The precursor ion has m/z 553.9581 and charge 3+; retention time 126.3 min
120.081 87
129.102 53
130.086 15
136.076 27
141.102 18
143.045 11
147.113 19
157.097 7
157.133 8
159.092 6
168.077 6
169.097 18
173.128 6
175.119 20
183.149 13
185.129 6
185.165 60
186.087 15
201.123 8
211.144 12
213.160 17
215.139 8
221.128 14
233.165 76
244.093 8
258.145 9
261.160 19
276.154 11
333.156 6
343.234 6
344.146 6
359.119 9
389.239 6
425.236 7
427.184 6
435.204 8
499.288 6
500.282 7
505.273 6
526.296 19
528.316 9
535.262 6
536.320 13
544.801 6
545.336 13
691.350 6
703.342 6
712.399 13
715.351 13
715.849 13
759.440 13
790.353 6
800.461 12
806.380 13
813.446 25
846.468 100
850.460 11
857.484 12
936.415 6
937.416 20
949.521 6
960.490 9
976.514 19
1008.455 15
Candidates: no confident match

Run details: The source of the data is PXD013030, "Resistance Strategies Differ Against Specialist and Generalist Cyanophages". Sample conditions: organism: Synechococcus; treatment: cyanophage infection. Enzyme: trypsin. How were the spectra acquired? On Q Exactive, using HCD.